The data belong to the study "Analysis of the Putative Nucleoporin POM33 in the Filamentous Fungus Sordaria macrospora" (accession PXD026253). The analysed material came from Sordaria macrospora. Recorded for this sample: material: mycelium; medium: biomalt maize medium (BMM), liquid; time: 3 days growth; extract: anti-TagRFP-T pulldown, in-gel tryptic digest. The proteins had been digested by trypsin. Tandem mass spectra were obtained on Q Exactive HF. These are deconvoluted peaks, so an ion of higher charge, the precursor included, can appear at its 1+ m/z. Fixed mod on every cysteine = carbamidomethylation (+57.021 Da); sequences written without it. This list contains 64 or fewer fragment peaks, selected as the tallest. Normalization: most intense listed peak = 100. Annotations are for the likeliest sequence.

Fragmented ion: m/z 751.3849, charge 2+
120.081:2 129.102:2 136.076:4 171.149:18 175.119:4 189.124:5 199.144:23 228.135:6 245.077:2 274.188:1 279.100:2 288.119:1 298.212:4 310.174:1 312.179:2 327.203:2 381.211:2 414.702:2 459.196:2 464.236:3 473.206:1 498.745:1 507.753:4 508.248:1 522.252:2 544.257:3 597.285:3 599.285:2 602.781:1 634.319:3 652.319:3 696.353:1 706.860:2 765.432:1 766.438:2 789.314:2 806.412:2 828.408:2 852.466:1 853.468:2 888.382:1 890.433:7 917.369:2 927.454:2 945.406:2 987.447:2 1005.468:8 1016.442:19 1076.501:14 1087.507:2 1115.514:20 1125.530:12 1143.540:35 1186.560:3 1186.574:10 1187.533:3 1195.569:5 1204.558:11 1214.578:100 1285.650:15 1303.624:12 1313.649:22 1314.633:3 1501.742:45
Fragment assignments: none
Peptide candidates: no peptide assigned